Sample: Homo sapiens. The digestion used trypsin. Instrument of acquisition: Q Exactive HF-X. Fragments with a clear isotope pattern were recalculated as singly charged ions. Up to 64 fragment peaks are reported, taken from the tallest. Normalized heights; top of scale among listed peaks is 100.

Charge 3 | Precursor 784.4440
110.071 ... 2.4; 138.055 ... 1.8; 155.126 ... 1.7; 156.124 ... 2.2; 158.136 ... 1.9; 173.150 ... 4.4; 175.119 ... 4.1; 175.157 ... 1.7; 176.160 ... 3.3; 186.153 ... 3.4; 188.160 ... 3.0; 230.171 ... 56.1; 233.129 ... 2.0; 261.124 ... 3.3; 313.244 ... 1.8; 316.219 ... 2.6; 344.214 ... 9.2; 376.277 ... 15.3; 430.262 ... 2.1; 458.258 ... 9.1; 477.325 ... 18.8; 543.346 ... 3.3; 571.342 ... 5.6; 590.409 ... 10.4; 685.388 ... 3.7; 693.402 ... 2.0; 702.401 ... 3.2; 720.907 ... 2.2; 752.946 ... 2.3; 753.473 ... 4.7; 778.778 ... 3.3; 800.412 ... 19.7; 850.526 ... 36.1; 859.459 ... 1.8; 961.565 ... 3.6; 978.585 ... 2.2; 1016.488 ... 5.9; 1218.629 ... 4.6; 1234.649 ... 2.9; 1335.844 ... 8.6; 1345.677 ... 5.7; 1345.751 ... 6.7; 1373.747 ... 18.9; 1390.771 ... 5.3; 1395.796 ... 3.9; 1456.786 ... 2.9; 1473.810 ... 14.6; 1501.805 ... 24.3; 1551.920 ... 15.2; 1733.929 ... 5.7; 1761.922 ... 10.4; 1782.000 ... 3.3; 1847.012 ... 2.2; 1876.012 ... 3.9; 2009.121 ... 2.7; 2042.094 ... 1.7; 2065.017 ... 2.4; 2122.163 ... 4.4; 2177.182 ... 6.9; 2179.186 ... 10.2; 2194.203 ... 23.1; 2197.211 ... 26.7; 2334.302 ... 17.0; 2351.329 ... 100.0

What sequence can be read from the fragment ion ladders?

Precursor m/z 784.4440, charge 3+, neutral mass 2350.310 Da.

y series (read from the C-terminus; start 19.018, water plus a proton):
y1 376.277: +357.259 = K(+229.16)
y2 477.325: +101.048 = T
y3 590.409: +113.084 = L/I
y4 753.473: +163.064 = Y
y5 850.526: +97.053 = P
y6 978.585: +128.059 = Q
y7 1335.844: +357.259 = K(+229.16)
y9 1551.920: +216.076 = a gap (could be D + T, or E + S, in either order)
Final y -> MH+: 799.40 = residues not identified by this step

b series, read from the N-terminus, starting from a proton (1.007):
b1 344.214: +343.207 = N with the terminal +229.16
b2 458.258: +114.044 = N
b3 571.342: +113.084 = L/I
b4 685.388: +114.046 = N
b5 800.412: +115.024 = D
b7 1016.488: +216.076 = a gap (could be D + T, or E + S, in either order)
b8 1373.747: +357.259 = K(+229.16)
b9 1501.805: +128.058 = Q
b11 1761.922: +260.117 = a gap (could be L/I + M(+15.99), or P + Y, in either order)
Last b -> MH+ - H2O (whole peptide): 571.38 = residues not identified by this step

Result: [+229.1629]-NNLND<gap 216.076>K[+229.1629]QPYLTK[+229.1629], incomplete where a mass is shown. Leu and Ile weigh the same, so both are written L.

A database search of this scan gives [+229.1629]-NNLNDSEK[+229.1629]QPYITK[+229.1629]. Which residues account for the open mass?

Gap 216.076 -> SE (216.075)
Peptide mass: 2350.310 Da (calculated).

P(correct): 0.99
Peak annotations:
230.171 → tag ion
316.219 → a1
344.214 → b1
376.277 → y1
430.262 → a2
458.258 → b2
477.325 → y2
543.346 → a3
571.342 → b3
590.409 → y3
685.388 → b4
702.401 → internal SEK[+229.1629]Q
753.473 → y4
778.778 → prec-NH3^3
800.412 → b5
850.526 → y5
961.565 → y6-NH3
978.585 → y6
1016.488 → b7
1335.844 → y7
1345.751 → a8
1373.747 → b8
1473.810 → a9
1501.805 → b9
1551.920 → y9
1733.929 → a11
1761.922 → b11
2351.329 → prec